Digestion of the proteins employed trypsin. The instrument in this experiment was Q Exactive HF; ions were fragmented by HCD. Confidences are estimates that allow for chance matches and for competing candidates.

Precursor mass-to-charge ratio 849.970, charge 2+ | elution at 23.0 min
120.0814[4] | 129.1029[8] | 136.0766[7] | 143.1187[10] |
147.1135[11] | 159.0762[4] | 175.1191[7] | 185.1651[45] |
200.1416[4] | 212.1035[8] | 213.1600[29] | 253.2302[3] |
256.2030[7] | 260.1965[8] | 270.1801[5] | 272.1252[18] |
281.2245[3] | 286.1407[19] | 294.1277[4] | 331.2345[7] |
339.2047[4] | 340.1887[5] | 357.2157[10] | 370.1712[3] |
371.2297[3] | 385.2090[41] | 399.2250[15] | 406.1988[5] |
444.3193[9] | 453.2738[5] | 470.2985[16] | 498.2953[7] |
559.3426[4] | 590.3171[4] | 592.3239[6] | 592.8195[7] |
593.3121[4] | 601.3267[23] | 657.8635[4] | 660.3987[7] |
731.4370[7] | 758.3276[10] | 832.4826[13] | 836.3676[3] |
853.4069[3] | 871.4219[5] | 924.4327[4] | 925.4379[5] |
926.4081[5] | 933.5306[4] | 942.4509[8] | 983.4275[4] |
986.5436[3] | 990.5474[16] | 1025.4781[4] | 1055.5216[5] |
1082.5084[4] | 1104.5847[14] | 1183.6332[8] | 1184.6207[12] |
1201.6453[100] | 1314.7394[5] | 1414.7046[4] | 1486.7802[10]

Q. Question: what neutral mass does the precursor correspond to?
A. 1697.925 Da; that is (m/z − 1.00728) times 2.

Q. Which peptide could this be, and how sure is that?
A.
  LVGDLPNGTTATDLALK (confident, 99%)

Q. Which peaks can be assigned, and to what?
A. 1201.6453 = y12+, 185.1651 = a2+, 385.2090 = b4+, 213.1600 = b2+, 601.3267 = y12++, 286.1407 = int. GDL, 272.1252 = int. VGD, 470.2985 = a5+, 990.5474 = y10+, 1104.5847 = y11+, 832.4826 = y8+, 1184.6207 = y12-NH3+, 147.1135 = y1+, 357.2157 = a4+, 1486.7802 = y15+, 444.3193 = y4+, 1183.6332 = y12-H2O+, 212.1035 = int. PN, 260.1965 = y2+, 129.1029 = y1-H2O+, 498.2953 = b5+, 331.2345 = y3+, 731.4370 = y7+, 660.3987 = y6+, 592.8195 = y12-NH3++, 592.3239 = y12-H2O++, 270.1801 = b3+, 1314.7394 = y13+, 657.8635 = y13++, 159.0762 = int. GT, 933.5306 = y9+, 559.3426 = y5+, 370.1712 = int. PNGT

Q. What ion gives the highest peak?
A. The identity of the m/z 1201.6453 peak is y12+: the last 12 residues (PNGTTATDLALK), charge 1+.

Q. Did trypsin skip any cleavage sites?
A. No missed sites.

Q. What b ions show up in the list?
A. b2, b3, b4 and b5.

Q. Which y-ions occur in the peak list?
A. y1, y2, y3, y4, y5, y6, y7, y8, y9, y10, y11, y12, y13 and y15.